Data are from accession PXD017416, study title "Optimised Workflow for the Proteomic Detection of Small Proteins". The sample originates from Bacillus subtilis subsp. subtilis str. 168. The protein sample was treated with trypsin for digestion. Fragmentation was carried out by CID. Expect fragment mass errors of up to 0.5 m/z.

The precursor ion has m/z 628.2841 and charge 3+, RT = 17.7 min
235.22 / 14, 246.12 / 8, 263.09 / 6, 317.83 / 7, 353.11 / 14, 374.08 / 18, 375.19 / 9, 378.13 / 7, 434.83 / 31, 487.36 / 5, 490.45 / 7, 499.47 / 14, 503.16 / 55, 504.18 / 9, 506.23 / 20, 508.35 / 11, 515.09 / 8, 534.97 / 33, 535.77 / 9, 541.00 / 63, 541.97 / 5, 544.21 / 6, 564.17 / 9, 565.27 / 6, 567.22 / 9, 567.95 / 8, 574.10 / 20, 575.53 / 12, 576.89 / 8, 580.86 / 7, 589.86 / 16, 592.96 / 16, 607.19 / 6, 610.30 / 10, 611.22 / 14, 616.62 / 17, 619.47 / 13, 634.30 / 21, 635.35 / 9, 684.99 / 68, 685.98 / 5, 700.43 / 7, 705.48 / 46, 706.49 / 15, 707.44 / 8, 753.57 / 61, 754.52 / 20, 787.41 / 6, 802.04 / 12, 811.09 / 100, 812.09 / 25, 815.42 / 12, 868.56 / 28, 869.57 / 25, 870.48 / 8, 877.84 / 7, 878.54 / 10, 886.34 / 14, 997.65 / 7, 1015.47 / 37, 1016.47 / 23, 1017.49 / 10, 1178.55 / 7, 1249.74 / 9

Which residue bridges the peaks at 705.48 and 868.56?
A difference of 163.08 is observed; it matches tyrosine (Y), residue mass 163.06.

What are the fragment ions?
235.22,a2
263.09,b2
317.83,y5(2+)
353.11,y6(2+)
374.08,y3
378.13,b3
434.83,y7(2+) or b8-18(2+)
490.45,y8-18(2+)
499.47,y8(2+) or b9-18(2+)
503.16,y4
504.18,y4 iso1
508.35,b9(2+)
515.09,b4
534.97,y9(2+)
541.00,y14(3+)
544.21,a5
580.86,b10-18(2+)
589.86,b10(2+)
634.30,y5
635.35,y5 iso1
684.99,y12(2+)
700.43,b6
705.48,y6
706.49,y6 iso1
753.57,y13(2+)
787.41,a7
802.04,y14-18(2+)
811.09,y14(2+)
815.42,b7
868.56,y7
886.34,b8
997.65,y8
1015.47,b9
1016.47,b9 iso1
1178.55,b10

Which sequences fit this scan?
YVDHGQDAEYAMEARK (0.99)

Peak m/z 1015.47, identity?
For m/z 1015.47, the assignment is b9: the first 9 residues (YVDHGQDAE), charge 1+.

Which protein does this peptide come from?
Quinol oxidase subunit 2 (qoxA, P34957), residues 274 to 289.